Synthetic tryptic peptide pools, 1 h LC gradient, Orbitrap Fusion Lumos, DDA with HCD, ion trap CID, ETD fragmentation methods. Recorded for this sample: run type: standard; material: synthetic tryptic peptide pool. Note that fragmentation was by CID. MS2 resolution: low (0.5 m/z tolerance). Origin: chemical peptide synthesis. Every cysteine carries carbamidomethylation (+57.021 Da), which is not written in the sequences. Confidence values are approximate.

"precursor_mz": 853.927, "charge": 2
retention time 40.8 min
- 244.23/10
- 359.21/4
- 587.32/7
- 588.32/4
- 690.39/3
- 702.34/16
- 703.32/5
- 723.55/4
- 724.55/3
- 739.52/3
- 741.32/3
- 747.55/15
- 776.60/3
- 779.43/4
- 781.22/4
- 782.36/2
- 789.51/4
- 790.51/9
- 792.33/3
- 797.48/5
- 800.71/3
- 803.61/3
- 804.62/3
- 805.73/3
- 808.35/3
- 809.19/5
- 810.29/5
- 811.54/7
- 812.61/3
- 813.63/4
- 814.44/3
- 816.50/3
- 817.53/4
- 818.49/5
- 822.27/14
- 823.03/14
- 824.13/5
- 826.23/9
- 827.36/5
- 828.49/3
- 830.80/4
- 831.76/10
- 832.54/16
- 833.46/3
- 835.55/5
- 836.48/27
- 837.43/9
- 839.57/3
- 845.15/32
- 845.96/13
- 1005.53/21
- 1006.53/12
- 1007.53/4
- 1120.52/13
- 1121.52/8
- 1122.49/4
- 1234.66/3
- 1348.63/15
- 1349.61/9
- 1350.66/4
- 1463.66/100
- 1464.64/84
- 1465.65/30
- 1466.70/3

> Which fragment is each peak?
{"1463.66": "b12+", "1464.64": "b12+ iso1", "845.15": "parent-H2O++", "1005.53": "b8+", "702.34": "y6+", "1348.63": "b11+", "1120.52": "b9+", "1006.53": "b8+ iso1", "244.23": "y2+", "1349.61": "b11+ iso1", "1121.52": "b9+ iso1", "587.32": "y5+", "797.48": "y13++", "703.32": "y6+ iso1", "359.21": "y3+", "588.32": "y5+ iso1", "690.39": "b5+", "803.61": "b6+"}

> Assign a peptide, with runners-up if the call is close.
IFCIRISDDIDDPK
Match probability: 99%

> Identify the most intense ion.
m/z 1463.66 is identified as b12+, representing the first 12 residues (IFCIRISDDIDD), charge 1+.

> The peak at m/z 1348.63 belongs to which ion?
m/z 1348.63: b11+, the first 11 residues (IFCIRISDDID), charge 1+.

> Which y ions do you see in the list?
y2, y3, y5, y6 and y13.

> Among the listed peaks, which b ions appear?
b5, b6, b8, b9, b11 and b12.